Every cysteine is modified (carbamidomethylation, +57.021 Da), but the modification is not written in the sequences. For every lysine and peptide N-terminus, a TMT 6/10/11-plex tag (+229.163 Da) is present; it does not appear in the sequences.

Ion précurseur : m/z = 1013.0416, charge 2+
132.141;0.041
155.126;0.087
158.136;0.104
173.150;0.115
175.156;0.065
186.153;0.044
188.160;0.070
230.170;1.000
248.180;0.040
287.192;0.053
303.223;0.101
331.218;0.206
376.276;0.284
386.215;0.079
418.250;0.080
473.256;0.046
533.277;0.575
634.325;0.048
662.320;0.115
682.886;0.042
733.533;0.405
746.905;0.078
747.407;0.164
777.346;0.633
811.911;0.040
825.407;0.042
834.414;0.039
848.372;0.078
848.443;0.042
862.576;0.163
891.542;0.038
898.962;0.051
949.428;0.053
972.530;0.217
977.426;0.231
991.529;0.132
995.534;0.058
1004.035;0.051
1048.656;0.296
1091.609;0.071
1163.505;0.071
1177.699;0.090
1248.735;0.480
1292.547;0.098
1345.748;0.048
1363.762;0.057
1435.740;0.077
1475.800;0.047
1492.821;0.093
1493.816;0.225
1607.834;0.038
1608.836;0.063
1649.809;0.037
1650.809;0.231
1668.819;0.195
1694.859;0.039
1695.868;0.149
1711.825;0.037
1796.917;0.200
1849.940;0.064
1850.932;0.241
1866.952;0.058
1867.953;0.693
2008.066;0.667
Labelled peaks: 376.276 (y1+ +K), 733.533 (y2+ +K), 862.576 (y3+ +E), 1048.656 (y4+ +W), 1177.699 (y5+ +E), 1248.735 (y6+ +A), 1363.762 (y7+ +D), 746.905 (y8++ +E), 1607.834 (y9+ +D), 1694.859 (y10+ +S), 331.218 (b1+ +T), 418.250 (b2+ +S), 533.277 (b3+ +D), 662.320 (b4+ +E), 777.346 (b5+ +D), 977.426 (b7+ +AE), 1163.505 (b8+ +W), 1292.547 (b9+ +E), 1649.809 (b10+ +K), 825.407 (b10++), 1345.748 (y7-H2O+), 303.223 (a1+), 634.325 (a4+), 949.428 (a7+), 1004.035 (parent-H2O++), 230.170 (tag ion), 1608.836 (y9+ M+1)
Matches:
#1 TSDEDAEWEKK: very high
PTMs: only the fixed ones
Elemental formula: C80[13C]12H144N17[15N]3O30
Bonds covered: 10 of 10
Species: Staphylococcus aureus
Measured neutral mass: 2024.069 Da

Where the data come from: Sample: Staphylococcus aureus. Experimental condition: tmt mix: ticagrelor doses and temperatures (2D thermal proteome profiling). The peptides come from proteins digested with trypsin. Spectrometer: Q Exactive.